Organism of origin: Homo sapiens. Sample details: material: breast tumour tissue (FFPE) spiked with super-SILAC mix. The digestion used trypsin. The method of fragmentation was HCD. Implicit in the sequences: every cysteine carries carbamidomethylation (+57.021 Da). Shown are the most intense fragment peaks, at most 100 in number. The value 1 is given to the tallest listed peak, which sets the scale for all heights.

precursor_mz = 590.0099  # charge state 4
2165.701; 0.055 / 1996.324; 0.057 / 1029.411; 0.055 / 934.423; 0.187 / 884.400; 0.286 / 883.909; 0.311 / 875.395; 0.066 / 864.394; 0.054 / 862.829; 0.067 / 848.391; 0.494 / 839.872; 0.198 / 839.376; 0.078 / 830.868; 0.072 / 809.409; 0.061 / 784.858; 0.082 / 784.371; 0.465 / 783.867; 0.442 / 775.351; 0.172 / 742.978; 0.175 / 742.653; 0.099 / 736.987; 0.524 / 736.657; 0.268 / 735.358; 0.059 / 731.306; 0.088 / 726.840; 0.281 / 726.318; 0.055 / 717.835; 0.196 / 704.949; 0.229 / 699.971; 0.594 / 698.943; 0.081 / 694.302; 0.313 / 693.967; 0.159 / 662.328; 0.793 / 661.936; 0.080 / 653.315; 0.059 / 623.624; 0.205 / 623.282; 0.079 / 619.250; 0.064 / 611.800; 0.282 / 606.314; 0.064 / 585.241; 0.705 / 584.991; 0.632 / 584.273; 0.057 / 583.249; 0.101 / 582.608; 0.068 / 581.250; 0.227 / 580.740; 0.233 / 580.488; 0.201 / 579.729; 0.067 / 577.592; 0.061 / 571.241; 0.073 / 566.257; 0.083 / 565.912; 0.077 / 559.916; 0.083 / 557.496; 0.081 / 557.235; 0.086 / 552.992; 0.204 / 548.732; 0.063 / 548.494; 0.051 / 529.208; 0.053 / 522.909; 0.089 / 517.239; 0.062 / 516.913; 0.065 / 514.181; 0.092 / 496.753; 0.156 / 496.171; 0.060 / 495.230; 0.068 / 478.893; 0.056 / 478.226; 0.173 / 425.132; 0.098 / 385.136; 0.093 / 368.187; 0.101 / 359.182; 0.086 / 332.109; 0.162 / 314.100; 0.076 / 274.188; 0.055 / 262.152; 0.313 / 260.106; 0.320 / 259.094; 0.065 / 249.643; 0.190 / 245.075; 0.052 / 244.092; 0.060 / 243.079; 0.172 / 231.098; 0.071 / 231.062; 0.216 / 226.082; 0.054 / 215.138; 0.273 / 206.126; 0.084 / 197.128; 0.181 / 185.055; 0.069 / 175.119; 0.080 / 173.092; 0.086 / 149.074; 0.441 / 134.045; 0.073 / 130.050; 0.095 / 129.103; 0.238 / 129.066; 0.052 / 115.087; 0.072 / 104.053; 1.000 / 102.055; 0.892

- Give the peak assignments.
  102.055 Imm-E
104.053 Imm-M
175.119 y1
243.079 b2-NH3
260.106 b2
262.152 y2
314.100 internal N(deam)DT-H2O
332.109 internal N(deam)DT
359.182 y6-H2O++
368.187 y6++
478.226 y4
496.753 y8++
522.909 y13+++
606.314 y5
611.800 y10++
623.282 y16+++
653.315 y11-H2O++
662.328 y11++
699.971 y18+++
717.835 y12-H2O++
726.840 y12++
735.358 y6
742.653 y19+++
775.351 y13-NH3++
783.867 y13++
784.371 y13++ isotope
839.376 y14-H2O++
839.872 y14-NH3++
848.391 y14++
864.394 y7
875.395 y15-NH3++
883.909 y15++
934.423 y16++

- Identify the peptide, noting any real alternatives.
  MQN(deam)DTAENETTEKEEKSESR
Reliability: 90%
Other contenders: MQNDTAENETTEKEEKSESR with an M+1 precursor, probability 10%